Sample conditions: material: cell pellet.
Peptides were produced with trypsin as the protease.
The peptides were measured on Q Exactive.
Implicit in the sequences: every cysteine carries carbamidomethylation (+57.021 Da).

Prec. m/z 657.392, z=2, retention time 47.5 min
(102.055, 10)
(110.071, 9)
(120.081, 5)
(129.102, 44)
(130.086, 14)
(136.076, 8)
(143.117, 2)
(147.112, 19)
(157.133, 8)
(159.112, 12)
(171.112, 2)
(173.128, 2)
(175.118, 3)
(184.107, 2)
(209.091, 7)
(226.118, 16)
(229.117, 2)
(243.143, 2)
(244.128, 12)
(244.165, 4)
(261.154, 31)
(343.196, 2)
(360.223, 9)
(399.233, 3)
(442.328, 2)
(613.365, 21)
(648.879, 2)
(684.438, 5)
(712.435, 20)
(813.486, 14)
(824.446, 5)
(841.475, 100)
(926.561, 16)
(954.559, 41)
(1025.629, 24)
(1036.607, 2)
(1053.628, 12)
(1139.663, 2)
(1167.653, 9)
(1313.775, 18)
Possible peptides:
  RIETIVEIVNK - 0.99
Modifications: none
Share of listed intensity explained: 83%
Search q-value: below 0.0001
Precursor neutral mass: 1312.769 Da
Order not shown by the fragments: R1-E3, T4-I5
Peak labels: 147.112: y1; 261.154: y2; 360.223: y3; 399.233: b3; 613.365: b5; 712.435: b6; 841.475: b7; 954.559: b8; 1053.628: b9; 129.102: y1-H2O; 130.086: y1-NH3; 243.143: y2-H2O; 244.128: y2-NH3; 343.196: y3-NH3; 1139.663: y10-H2O; 824.446: b7-NH3; 1036.607: b9-NH3; 684.438: a6; 813.486: a7; 926.561: a8; 1025.629: a9; 648.879: p-NH3^2; 1313.775: p; 229.117: VE internal; 102.055: imm. E